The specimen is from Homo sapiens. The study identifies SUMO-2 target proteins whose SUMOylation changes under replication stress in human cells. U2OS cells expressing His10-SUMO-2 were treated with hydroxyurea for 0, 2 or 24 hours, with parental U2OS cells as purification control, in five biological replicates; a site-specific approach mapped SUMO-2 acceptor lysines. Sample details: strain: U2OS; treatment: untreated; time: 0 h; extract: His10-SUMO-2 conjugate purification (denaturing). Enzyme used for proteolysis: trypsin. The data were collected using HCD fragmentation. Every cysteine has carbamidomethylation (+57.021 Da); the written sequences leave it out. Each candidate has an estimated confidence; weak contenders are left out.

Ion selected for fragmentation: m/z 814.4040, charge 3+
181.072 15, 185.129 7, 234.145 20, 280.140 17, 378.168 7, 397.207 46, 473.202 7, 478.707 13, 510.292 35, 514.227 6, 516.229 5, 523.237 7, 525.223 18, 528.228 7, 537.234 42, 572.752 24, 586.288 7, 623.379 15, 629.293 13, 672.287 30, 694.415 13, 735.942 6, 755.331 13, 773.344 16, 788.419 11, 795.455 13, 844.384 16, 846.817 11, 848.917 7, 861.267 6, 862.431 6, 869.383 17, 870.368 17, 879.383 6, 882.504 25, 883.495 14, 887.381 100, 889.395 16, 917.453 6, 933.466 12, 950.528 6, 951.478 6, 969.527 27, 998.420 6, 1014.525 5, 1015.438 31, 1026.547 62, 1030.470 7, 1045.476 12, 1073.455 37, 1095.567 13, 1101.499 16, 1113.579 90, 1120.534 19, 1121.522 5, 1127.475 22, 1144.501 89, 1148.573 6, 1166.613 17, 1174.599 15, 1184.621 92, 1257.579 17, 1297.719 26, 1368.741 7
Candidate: (+43.01)-HVMNFTNWAIASGSSTALLYSK (very strong, 99%)
Modifications: carbamylation on the N-terminus
Elemental formula: C109H165N29O33S
Calculated mass: 2440.1845 Da
Error: +2.3 ppm
Explained intensity: 77%
Protein match: E3 ubiquitin-protein ligase TRIM33 (TRIM33, Q9UPN9)
Observed mass: 2440.190 Da
Order not fixed by the main ion series: M3-N4, S21-K22
Peak identities:
181.072 15 b1+, 185.129 7 internal AI, 234.145 20 y2+, 280.140 17 b2+, 378.168 7 b6-H2O++, 397.207 46 y3+, 473.202 7 ?, 478.707 13 ?, 510.292 35 y4+, 514.227 6 ?, 516.229 5 ?, 523.237 7 ?, 525.223 18 b4+, 528.228 7 b8-H2O++, 537.234 42 b8++, 572.752 24 b9++, 586.288 7 ?, 623.379 15 y5+, 629.293 13 b10++, 672.287 30 b5+, 694.415 13 y6+, 735.942 6 ?, 755.331 13 b6-H2O+, 773.344 16 b6+, 788.419 11 ?, 795.455 13 y7+, 844.384 16 ?, 846.817 11 ?, 848.917 7 ?, 861.267 6 ?, 862.431 6 ?, 869.383 17 b7-H2O+, 870.368 17 b7-NH3+, 879.383 6 ?, 882.504 25 y8+, 883.495 14 ?, 887.381 100 b7+, 889.395 16 ?, 917.453 6 ?, 933.466 12 ?, 950.528 6 ?, 951.478 6 ?, 969.527 27 y9+, 998.420 6 ?, 1014.525 5 ?, 1015.438 31 ?, 1026.547 62 y10+, 1030.470 7 ?, 1045.476 12 ?, 1073.455 37 b8+, 1095.567 13 y11-H2O+, 1101.499 16 ?, 1113.579 90 y11+, 1120.534 19 ?, 1121.522 5 ?, 1127.475 22 b9-NH3+, 1144.501 89 b9+, 1148.573 6 ?, 1166.613 17 y12-H2O+, 1174.599 15 ?, 1184.621 92 y12+, 1257.579 17 b10+, 1297.719 26 y13+, 1368.741 7 y14+